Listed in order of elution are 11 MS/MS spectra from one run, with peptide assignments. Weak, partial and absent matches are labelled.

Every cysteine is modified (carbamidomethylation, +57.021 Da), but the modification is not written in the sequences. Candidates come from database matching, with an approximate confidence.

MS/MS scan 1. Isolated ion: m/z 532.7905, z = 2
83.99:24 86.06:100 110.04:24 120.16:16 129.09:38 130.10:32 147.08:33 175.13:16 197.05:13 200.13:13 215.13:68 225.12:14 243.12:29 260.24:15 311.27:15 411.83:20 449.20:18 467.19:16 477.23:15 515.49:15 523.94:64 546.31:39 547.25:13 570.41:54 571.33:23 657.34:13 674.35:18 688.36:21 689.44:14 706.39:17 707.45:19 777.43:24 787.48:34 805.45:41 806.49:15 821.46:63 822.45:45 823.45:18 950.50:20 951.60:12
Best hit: ELDHPNVIK
Confidence in the match: secure
Mass error: +0.2 ppm; Bonds covered: 6 of 8; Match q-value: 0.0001
What each peak is: 86.06 [imm(L/I)], 110.04 [imm(H)], 129.09 [y1-H2O], 147.08 [y1], 215.13 [a2], 225.12 [b2-H2O], 243.12 [b2], 260.24 [y2], 411.83 [y7++], 477.23 [b4-H2O], 523.94 [parent-H2O++], 570.41 [y5], 571.33 [y5 13C], 688.36 [b6-H2O], 706.39 [b6], 707.45 [y6], 777.43 [a7], 787.48 [b7-H2O], 805.45 [b7], 806.49 [b7 13C], 822.45 [y7], 823.45 [y7 13C]

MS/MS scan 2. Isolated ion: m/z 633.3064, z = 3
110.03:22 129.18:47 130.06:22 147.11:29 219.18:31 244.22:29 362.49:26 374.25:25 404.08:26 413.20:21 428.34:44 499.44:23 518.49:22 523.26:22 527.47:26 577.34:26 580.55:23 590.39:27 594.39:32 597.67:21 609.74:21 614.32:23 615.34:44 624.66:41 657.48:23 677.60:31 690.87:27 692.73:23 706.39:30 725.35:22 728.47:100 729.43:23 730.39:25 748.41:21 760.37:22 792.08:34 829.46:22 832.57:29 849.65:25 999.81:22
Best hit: QGHTVAM(+15.99)TGDGVNDAPALK
Confidence in the match: probable
Mass error: -1.4 ppm; Bonds covered: 7 of 18; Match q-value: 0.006
What each peak is: 110.03 [imm(H)], 129.18 [y1-H2O], 147.11 [y1], 428.34 [y4], 499.44 [y5], 523.26 [b5], 527.47 [b11-H2O++], 594.39 [b6], 614.32 [y6], 728.47 [y7], 729.43 [y7 13C]

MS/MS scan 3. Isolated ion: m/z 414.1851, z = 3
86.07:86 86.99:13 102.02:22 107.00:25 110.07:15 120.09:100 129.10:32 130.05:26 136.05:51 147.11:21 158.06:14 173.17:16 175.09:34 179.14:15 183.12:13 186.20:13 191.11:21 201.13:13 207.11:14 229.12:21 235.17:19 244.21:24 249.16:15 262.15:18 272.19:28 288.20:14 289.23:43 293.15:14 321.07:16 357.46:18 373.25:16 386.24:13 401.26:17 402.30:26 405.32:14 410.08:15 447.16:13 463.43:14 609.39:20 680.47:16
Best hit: SSSSSSSSSANPR
Confidence in the match: favoured
What each peak is: 147.11 [a2], 158.06 [y1-NH3 or b2-NH3], 175.09 [y1 or b2], 262.15 [b3 or b6++], 272.19 [y2], 386.24 [y3], 447.16 [y9++]

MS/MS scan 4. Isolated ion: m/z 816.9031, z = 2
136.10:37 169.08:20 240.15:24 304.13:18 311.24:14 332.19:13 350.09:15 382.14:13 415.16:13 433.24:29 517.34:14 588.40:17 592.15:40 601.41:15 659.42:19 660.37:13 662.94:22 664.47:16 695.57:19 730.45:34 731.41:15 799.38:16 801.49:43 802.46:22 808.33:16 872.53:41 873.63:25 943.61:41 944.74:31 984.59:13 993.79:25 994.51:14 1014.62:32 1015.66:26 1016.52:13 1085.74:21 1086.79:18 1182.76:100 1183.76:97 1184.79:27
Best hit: EGYTPAAAAAAAASASPR
Confidence in the match: secure
Mass error: +0.8 ppm; Bonds covered: 11 of 17; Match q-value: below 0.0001
What each peak is: 136.10 [imm(Y)], 169.08 [b2-H2O], 332.19 [b3-H2O], 350.09 [b3], 433.24 [b4-H2O], 517.34 [y5], 588.40 [y6], 592.15 [y14++], 601.41 [b6-H2O], 659.42 [y7], 730.45 [y8], 731.41 [y8 13C], 801.49 [y9], 802.46 [y9 13C], 872.53 [y10], 873.63 [y10 13C], 943.61 [y11], 944.74 [y11 13C], 1014.62 [y12], 1015.66 [y12 13C], 1085.74 [y13], 1086.79 [y13 13C], 1182.76 [y14]

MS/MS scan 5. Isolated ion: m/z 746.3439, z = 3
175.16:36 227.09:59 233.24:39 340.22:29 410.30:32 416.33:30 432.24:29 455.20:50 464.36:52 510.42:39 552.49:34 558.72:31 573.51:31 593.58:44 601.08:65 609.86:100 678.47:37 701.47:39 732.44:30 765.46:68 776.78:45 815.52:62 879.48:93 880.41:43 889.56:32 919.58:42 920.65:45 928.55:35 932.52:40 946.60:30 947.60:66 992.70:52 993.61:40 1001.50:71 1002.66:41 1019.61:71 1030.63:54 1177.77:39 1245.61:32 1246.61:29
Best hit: IFCM(+15.99)HGGLSPELNSM(+15.99)DQIR
Confidence in the match: secure
Mass error: +1.1 ppm; Bonds covered: 10 of 18; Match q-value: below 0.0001
What each peak is: 175.16 [y1], 233.24 [a2], 410.30 [b7++], 416.33 [y3], 510.42 [b9++], 558.72 [b10++], 609.86 [y10++], 678.47 [y5], 765.46 [y6], 879.48 [y7], 880.41 [y7 13C], 932.52 [b8], 992.70 [y8], 993.61 [y8 13C], 1019.61 [b9], 1245.61 [b11], 1246.61 [b11 13C]

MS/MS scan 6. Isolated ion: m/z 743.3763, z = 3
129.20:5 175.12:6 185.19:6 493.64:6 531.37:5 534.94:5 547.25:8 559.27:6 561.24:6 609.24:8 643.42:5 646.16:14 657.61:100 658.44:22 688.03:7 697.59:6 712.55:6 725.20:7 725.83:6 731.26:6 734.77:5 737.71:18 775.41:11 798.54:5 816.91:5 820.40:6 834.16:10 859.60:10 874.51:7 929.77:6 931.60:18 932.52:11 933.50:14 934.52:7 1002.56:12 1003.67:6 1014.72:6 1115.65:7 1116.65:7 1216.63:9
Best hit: SKDVEGQQLQLAGVEDEINR
Confidence in the match: secure
Mass error: -0.4 ppm; Bonds covered: 8 of 19; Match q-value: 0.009
What each peak is: 175.12 [y1], 531.37 [y4], 559.27 [b5], 737.71 [parent-H2O+++], 775.41 [y6], 874.51 [y7], 931.60 [y8], 932.52 [y8 13C], 1002.56 [y9], 1003.67 [y9 13C], 1115.65 [y10]

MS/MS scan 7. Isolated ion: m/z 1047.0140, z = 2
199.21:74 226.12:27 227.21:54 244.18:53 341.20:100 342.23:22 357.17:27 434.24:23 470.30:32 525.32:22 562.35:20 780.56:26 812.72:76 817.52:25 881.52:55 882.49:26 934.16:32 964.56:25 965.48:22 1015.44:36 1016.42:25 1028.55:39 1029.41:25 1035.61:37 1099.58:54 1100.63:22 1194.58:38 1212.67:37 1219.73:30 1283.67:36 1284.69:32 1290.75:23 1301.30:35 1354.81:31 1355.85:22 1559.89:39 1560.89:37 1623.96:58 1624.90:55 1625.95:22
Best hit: IINEPTAAALAFGM(+15.99)DKDDGK
Confidence in the match: secure
Mass error: -0.6 ppm; Bonds covered: 10 of 19; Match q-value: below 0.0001
What each peak is: 199.21 [a2], 227.21 [b2], 341.20 [b3], 434.24 [y4], 470.30 [b4], 562.35 [y5], 812.72 [y16++], 881.52 [b9 or y8], 934.16 [y18++], 1028.55 [y9], 1029.41 [y9 13C], 1099.58 [y10], 1100.63 [y10 13C], 1212.67 [y11], 1283.67 [y12], 1284.69 [y12 13C], 1354.81 [y13], 1355.85 [y13 13C], 1623.96 [y16], 1624.90 [y16 13C]

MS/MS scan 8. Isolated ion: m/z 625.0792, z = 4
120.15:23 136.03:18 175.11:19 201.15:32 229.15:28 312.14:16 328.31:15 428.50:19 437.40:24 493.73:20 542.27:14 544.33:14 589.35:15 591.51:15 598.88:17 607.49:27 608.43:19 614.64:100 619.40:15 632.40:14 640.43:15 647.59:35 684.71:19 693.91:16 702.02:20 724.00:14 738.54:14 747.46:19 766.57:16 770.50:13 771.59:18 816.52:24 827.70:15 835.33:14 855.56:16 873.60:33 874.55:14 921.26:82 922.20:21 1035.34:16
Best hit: ETVVEVPNVKWDDIGGLEDVKR
Confidence in the match: secure
Mass error: +0.7 ppm; Bonds covered: 8 of 21; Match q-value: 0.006
What each peak is: 175.11 [y1], 312.14 [b3-H2O], 437.40 [y8++], 544.33 [y14+++], 614.64 [y16+++], 632.40 [b11-H2O++], 647.59 [y17+++], 702.02 [y12++], 747.46 [b13-H2O++], 816.52 [y7], 855.56 [y8-H2O], 873.60 [y8], 874.55 [y8 13C], 921.26 [y16++], 1035.34 [y18++]

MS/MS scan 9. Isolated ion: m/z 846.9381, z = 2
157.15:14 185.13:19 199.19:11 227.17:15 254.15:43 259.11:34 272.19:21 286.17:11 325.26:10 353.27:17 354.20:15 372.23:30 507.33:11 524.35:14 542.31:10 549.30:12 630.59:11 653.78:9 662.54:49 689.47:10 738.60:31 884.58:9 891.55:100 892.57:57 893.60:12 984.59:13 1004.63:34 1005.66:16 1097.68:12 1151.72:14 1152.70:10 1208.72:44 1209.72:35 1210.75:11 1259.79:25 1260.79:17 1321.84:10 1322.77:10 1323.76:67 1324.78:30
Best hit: EELLGFLPSSLSEGSK
Confidence in the match: probable
Mass error: -0.1 ppm; Bonds covered: 7 of 15; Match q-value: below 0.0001
What each peak is: 259.11 [b2], 372.23 [b3], 507.33 [y5], 524.35 [b5-H2O], 542.31 [b5], 689.47 [b6], 891.55 [y9], 892.57 [y9 13C], 1004.63 [y10], 1005.66 [y10 13C], 1151.72 [y11], 1152.70 [y11 13C], 1208.72 [y12], 1209.72 [y12 13C], 1321.84 [y13], 1322.77 [y13 13C]

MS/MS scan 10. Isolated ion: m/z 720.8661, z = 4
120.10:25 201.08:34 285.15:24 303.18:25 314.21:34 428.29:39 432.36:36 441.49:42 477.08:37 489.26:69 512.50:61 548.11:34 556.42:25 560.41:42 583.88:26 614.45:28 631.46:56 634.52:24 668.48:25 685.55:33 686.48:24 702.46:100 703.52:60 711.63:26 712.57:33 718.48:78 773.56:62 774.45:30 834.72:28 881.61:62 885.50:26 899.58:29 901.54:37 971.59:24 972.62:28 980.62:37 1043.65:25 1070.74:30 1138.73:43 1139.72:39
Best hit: EALLGSPAAAAAAAGISSAADAAAQAAAAGEAGR
Confidence in the match: probable
Mass error: -0.7 ppm; Bonds covered: 13 of 33; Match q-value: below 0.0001
What each peak is: 201.08 [b2], 303.18 [y3], 314.21 [b3], 432.36 [y4], 489.26 [y5], 560.41 [y6], 614.45 [y7-NH3], 631.46 [y7], 668.48 [b7], 702.46 [y8], 773.56 [y9 or y18++], 881.61 [b10], 901.54 [y10], 972.62 [y11], 1043.65 [y12]

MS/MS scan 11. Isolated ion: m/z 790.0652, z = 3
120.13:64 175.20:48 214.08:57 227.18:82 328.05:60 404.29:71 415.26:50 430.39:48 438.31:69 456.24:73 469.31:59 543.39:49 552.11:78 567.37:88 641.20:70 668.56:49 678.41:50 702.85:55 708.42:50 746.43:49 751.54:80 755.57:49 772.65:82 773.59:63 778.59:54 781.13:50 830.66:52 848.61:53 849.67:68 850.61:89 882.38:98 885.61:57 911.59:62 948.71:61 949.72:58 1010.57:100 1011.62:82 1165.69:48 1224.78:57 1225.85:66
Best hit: EGIKGMRCAISGSGNVALYAGEK
Confidence in the match: favoured
What each peak is: 404.29 [y4], 469.31 [b14+++], 567.37 [y5], 702.85 [b14++], 751.54 [y7], 772.65 [b7], 850.61 [y8], 1165.69 [y12]

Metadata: Sample organism: Toxoplasma gondii. Isolated conoid preparation run on 12% Bis-Tris SDS-PAGE, lanes cut into three sections and pooled, in-gel trypsin digestion; 2 h gradient on C18 CSH nanocolumn, Orbitrap Eclipse OT-IT-HCD. The proteins were cleaved with trypsin. These spectra were measured on Orbitrap Eclipse. Fragments were measured at unit resolution, so match them within 0.5 m/z.